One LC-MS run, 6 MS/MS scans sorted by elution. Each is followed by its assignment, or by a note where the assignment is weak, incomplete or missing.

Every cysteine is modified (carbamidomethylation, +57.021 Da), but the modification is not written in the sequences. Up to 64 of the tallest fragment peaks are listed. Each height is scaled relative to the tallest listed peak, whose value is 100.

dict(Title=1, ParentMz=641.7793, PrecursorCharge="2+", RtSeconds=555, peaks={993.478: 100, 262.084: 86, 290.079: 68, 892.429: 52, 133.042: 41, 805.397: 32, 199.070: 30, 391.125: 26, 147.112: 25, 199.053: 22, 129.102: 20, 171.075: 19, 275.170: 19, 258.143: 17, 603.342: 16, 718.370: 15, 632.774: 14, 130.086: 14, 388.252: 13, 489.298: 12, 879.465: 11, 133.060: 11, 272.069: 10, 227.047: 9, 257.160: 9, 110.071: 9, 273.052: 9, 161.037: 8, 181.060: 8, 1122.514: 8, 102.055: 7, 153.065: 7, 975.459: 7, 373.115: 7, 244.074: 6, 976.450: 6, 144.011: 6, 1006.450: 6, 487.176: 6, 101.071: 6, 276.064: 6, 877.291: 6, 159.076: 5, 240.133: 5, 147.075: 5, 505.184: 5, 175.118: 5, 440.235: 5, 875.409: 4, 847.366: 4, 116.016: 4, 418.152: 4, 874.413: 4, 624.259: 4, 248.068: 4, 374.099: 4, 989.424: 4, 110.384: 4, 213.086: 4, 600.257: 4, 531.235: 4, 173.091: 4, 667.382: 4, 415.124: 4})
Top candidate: CETSSDNTLQK
Estimated probability: 0.99
Calculated mass: 1281.5507 Da; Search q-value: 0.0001
Identified fragments:
m/z 993.478: y9
m/z 262.084: a2
m/z 290.079: b2
m/z 892.429: y8
m/z 133.042: a1
m/z 805.397: y7
m/z 391.125: b3
m/z 147.112: y1
m/z 129.102: y1-H2O
m/z 275.170: y2
m/z 258.143: y2-NH3
m/z 603.342: y5
m/z 718.370: y6
m/z 632.774: precursor-H2O²⁺
m/z 130.086: y1-NH3
m/z 388.252: y3
m/z 489.298: y4
m/z 272.069: b2-H2O
m/z 257.160: y2-H2O
m/z 1122.514: y10
m/z 102.055: imm E
m/z 975.459: y9-H2O
m/z 373.115: b3-H2O
m/z 976.450: y9-NH3
m/z 101.071: imm Q
m/z 877.291: b8-H2O
m/z 875.409: y8-NH3
m/z 418.152: internal SDNT
m/z 874.413: y8-H2O

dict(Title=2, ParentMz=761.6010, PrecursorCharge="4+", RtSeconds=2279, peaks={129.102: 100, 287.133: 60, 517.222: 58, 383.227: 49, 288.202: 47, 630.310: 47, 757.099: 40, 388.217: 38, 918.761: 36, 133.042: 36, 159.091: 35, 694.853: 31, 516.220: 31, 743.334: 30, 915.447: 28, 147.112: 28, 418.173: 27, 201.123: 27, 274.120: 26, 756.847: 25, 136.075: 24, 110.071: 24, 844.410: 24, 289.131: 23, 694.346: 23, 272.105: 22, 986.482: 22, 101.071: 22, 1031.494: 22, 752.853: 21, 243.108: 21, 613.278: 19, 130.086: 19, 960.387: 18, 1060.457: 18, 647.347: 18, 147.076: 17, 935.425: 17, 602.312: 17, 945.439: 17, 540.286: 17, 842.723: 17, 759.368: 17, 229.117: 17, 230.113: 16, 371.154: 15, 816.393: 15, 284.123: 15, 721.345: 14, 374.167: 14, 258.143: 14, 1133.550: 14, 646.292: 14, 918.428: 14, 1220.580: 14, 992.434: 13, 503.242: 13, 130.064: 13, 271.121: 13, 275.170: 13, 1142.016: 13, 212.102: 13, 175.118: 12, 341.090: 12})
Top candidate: CKEVIEWLDHNQTAEKDEFEHQQK isolated at M+2
Estimated probability: 0.45
Next best: CKEVIEWLDHN[+0.9840]QTAEKDEFEHQQK isolated at M+1 (prob. 0.35); CKEVIEWLDHNQ[+0.9840]TAEKDEFEHQQK isolated at M+1 (prob. 0.05)
Deamidation and a 13C precursor both add about 1 Da.
Identified fragments (best match):
m/z 129.102: y1-H2O
m/z 757.099: precursor-NH3⁴⁺+i
m/z 918.761: y22³⁺+i
m/z 133.042: a1
m/z 159.091: imm W
m/z 147.112: y1
m/z 418.173: b3
m/z 756.847: precursor-NH3⁴⁺
m/z 110.071: imm H
m/z 289.131: b2
m/z 272.105: b2-NH3
m/z 101.071: imm Q
m/z 130.086: y1-NH3
m/z 1060.457: y8
m/z 945.439: b7
m/z 540.286: y4
m/z 759.368: b6
m/z 816.393: y6
m/z 258.143: y2-NH3
m/z 918.428: y22³⁺
m/z 992.434: y16²⁺
m/z 271.121: b2-H2O
m/z 275.170: y2
m/z 1142.016: y18²⁺

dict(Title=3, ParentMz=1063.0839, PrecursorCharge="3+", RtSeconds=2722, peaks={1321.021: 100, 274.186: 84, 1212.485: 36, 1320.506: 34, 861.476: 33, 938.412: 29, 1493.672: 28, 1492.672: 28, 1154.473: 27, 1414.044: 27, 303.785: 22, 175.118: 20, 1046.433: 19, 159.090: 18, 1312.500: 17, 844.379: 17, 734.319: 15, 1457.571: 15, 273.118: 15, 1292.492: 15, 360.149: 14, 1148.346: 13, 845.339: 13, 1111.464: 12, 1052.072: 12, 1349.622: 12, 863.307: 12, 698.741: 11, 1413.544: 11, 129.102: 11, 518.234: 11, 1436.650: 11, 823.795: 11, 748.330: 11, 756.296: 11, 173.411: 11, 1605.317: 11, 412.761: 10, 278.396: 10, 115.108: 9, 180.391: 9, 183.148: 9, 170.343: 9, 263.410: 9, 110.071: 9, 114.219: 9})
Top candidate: TGNSWGCDSEGCGMGHGPQ[+0.9840]ETFVNCADVR isolated at M+1
Estimated probability: 0.65
Next best: TGNSWGCDSEGCGMGHGPQETFVNCADVR isolated at M+2 (prob. 0.20); other (prob. 0.15)
Deamidation and a 13C precursor both add about 1 Da.
Identified fragments (best match):
m/z 1321.021: y24²⁺
m/z 274.186: y2
m/z 1212.485: y22²⁺
m/z 938.412: y17²⁺
m/z 1493.672: y13
m/z 1414.044: y25²⁺
m/z 175.118: y1
m/z 159.090: imm W
m/z 1312.500: y24-NH3²⁺
m/z 844.379: y15²⁺
m/z 734.319: y6
m/z 1457.571: y26²⁺
m/z 273.118: b3
m/z 1292.492: y23²⁺
m/z 360.149: b4
m/z 1111.464: y20²⁺
m/z 1436.650: y12
m/z 110.071: imm H

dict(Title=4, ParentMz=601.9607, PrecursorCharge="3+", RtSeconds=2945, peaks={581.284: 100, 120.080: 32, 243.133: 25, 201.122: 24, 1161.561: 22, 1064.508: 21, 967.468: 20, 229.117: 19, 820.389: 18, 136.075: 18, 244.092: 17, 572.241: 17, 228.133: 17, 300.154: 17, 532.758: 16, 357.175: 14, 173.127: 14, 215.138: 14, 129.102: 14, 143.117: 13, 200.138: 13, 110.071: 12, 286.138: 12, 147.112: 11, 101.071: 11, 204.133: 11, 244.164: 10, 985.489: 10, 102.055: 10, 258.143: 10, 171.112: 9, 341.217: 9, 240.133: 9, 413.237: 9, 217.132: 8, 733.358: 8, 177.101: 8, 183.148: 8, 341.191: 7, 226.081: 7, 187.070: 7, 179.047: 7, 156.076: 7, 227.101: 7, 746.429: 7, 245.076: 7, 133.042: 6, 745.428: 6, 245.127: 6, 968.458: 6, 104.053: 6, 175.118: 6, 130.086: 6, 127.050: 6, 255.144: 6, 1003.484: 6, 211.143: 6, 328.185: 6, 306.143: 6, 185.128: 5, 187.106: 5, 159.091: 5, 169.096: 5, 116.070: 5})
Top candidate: GDIENLPPFSGSFTHGK isolated at M+1
Estimated probability: 0.98
Calculated mass: 1801.8635 Da; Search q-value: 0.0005
Identified fragments:
m/z 581.284: y11²⁺
m/z 120.080: imm F
m/z 1161.561: y11
m/z 1064.508: y10
m/z 820.389: y8
m/z 532.758: y10²⁺
m/z 357.175: internal IEN
m/z 129.102: y1-H2O
m/z 110.071: imm H
m/z 286.138: b3
m/z 147.112: y1
m/z 204.133: y2
m/z 102.055: imm E
m/z 258.143: a3
m/z 733.358: y7
m/z 341.191: y3
m/z 130.086: y1-NH3
m/z 187.106: y2-NH3

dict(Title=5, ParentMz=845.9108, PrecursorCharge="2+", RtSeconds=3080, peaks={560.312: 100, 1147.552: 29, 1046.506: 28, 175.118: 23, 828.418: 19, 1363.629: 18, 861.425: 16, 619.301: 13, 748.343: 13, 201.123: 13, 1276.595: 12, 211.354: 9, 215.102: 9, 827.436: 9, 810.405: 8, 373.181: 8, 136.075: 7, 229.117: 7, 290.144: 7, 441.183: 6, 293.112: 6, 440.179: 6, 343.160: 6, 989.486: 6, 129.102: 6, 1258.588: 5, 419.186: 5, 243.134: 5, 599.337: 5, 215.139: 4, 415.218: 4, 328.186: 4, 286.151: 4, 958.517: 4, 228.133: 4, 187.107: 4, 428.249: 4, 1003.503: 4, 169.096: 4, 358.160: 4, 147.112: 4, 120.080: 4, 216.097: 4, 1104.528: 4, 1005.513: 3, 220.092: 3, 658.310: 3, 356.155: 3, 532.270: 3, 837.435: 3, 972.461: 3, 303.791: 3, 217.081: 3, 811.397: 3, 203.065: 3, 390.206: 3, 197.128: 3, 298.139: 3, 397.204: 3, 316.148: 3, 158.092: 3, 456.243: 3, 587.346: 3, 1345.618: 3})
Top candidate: VDLSETGQLESLEDR
Estimated probability: 0.99
Calculated mass: 1689.8057 Da; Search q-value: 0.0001
Identified fragments:
m/z 1147.552: y10
m/z 1046.506: y9
m/z 175.118: y1
m/z 1363.629: y12
m/z 861.425: y7
m/z 619.301: y5
m/z 748.343: y6
m/z 201.123: internal LS
m/z 1276.595: y11
m/z 215.102: b2
m/z 229.117: internal DL
m/z 290.144: y2
m/z 989.486: y8
m/z 1258.588: y11-H2O
m/z 419.186: y3
m/z 243.134: internal LE
m/z 215.139: internal LE-CO
m/z 415.218: b4
m/z 328.186: b3
m/z 187.107: a2
m/z 358.160: internal LED
m/z 532.270: y4
m/z 972.461: y8-NH3
m/z 217.081: internal SE
m/z 298.139: internal DLS-H2O
m/z 397.204: b4-H2O
m/z 316.148: internal DLS
m/z 158.092: y1-NH3
m/z 1345.618: y12-H2O

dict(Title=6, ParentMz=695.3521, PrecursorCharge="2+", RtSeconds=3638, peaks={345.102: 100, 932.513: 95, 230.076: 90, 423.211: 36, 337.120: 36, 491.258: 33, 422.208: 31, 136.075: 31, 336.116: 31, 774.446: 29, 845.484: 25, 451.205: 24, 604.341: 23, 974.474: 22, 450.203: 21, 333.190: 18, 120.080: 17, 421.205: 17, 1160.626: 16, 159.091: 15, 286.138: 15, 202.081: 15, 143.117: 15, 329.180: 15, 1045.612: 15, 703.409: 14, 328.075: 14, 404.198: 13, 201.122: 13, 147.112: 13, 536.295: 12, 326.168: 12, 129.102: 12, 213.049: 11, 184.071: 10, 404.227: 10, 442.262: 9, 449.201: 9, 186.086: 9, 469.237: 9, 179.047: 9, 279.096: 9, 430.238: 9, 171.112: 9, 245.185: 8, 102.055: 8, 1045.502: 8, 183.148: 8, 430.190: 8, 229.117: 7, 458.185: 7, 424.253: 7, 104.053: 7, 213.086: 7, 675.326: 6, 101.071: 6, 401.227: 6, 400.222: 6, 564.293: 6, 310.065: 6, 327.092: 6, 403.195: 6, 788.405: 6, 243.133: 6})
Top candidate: NDDISAAVISAWK
Estimated probability: 0.99
Calculated mass: 1388.6936 Da; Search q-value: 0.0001
Identified fragments:
m/z 345.102: b3
m/z 932.513: y9
m/z 230.076: b2
m/z 491.258: y4
m/z 774.446: y7
m/z 845.484: y8
m/z 604.341: y5
m/z 333.190: y2
m/z 1160.626: y11
m/z 159.091: imm W
m/z 202.081: a2
m/z 143.117: internal AV-CO
m/z 329.180: internal SAAV
m/z 703.409: y6
m/z 328.075: b3-NH3
m/z 201.122: internal IS
m/z 147.112: y1
m/z 129.102: y1-H2O
m/z 213.049: b2-NH3
m/z 404.227: y3
m/z 171.112: internal AV
m/z 430.190: a4
m/z 229.117: internal DI
m/z 458.185: b4
m/z 327.092: b3-H2O

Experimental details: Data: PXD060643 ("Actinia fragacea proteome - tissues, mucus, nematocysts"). In terms of species, the sample is from Actinia fragacea. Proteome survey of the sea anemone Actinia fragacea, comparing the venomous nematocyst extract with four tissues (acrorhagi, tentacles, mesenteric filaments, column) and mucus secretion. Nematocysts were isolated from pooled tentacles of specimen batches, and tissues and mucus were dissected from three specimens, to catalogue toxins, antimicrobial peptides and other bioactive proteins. Sample details: extract: SDT buffer protein extract, trypsin digest. Protease for the digest: trypsin. The measurements used Q Exactive HF as the mass spectrometer and HCD for fragmentation.